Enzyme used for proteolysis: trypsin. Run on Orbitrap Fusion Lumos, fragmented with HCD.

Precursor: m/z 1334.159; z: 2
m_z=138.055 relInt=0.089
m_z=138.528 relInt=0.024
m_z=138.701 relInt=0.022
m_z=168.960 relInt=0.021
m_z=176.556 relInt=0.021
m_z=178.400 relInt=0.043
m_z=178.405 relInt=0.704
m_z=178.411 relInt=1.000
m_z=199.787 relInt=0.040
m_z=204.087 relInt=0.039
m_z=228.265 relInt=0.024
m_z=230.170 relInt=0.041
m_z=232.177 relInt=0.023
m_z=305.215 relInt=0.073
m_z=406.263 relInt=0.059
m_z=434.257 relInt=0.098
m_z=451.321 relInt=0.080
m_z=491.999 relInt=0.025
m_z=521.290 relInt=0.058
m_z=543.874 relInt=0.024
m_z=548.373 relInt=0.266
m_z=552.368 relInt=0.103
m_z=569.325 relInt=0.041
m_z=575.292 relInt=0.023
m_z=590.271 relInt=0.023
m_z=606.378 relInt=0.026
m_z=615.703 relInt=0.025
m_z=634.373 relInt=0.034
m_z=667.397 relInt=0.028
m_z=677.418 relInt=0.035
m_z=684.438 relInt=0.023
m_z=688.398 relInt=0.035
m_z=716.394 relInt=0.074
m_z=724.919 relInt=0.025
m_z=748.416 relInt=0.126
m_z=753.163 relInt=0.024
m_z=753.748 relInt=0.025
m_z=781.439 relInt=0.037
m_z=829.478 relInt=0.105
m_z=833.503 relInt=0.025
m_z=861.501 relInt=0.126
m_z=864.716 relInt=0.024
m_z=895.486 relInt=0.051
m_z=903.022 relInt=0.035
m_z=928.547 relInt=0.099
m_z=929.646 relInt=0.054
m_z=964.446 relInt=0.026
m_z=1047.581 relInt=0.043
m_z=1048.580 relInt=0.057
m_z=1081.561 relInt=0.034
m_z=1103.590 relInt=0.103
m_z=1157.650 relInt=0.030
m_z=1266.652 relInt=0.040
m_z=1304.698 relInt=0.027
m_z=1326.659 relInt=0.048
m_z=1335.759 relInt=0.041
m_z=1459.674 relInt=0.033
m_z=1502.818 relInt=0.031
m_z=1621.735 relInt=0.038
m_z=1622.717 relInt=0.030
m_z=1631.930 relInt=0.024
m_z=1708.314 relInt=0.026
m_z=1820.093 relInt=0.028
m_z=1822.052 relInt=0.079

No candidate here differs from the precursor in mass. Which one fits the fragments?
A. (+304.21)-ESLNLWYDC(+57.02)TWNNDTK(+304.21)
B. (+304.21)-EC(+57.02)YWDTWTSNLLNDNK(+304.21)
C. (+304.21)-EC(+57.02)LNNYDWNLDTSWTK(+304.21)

Option A, (+304.21)-ESLNLWYDC(+57.02)TWNNDTK(+304.21). Matched b and y ion counts: 12 for A, 2 for B and 3 for C.

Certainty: confident
Marked peaks:
861.501: b5+
748.416: b4+
552.368: y2+
434.257: b1+
451.321: y1+
305.215: intact tag
406.263: a1+
521.290: b2+
895.486: y5+
1047.581: b6+
781.439: y4+
1081.561: y6+
634.373: b3+
667.397: y3+
606.378: a3+
833.503: a5+